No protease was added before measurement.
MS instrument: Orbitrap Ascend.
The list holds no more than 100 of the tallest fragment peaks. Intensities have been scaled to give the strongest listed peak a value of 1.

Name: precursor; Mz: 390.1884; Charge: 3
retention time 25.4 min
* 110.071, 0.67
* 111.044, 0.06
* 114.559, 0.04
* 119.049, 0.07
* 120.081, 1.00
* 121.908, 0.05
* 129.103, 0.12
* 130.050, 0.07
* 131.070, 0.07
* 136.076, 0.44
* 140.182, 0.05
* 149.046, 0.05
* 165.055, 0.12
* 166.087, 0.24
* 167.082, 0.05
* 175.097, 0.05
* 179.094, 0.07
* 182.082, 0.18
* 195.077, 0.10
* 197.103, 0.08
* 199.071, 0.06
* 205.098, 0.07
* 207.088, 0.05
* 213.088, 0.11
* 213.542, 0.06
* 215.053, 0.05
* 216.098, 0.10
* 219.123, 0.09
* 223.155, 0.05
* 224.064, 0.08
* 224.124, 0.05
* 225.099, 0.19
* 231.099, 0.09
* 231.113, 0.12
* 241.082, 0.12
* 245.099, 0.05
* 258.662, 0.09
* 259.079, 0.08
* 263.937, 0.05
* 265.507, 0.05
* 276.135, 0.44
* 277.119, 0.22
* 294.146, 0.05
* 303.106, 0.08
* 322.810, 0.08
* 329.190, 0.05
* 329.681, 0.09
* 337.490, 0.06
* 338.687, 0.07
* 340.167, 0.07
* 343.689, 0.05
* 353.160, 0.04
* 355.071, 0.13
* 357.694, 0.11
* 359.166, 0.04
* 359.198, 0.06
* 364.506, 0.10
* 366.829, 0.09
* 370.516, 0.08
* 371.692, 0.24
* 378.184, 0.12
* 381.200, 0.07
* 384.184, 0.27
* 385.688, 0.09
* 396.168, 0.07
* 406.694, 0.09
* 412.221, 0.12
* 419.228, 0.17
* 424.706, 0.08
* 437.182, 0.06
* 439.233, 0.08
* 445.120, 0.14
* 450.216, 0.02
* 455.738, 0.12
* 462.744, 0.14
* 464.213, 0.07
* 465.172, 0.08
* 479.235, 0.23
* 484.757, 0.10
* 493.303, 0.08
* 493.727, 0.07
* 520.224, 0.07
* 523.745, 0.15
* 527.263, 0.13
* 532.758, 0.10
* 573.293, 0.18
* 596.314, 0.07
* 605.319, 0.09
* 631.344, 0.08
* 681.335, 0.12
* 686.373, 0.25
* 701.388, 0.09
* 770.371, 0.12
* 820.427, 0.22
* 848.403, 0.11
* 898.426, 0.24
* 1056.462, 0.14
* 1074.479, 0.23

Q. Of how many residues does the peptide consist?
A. It has 9 residues.

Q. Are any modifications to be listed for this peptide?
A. Modifications to report: none.

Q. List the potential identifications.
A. EESHLNRHF
Reliability: high
Lower-ranked matches: none

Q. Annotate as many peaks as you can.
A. 120.081 is F immonium, 110.071 is H immonium, 384.184 is prec-H2O³⁺, 686.373 is y5, 166.087 is y1, 573.293 is y4, 455.738 is y7²⁺, 241.082 is b2-H2O, 412.221 is y6²⁺, 848.403 is b7-H2O, 231.099 is a2, 465.172 is b4-H2O, 424.706 is b7-H2O²⁺, 493.727 is b8-NH3²⁺, 343.689 is y5²⁺

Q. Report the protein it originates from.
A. Globoside alpha-1,3-N-acetylgalactosaminyltransferase 1 (GBGT1, Q8N5D6), residues 297 to 305.

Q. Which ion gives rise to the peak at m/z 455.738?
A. The ion at m/z 455.738 is y7²⁺, corresponding to the last 7 residues (SHLNRHF), charge 2+.

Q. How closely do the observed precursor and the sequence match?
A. Using the theoretical m/z of 390.1880, one obtains an error of +1.1 ppm.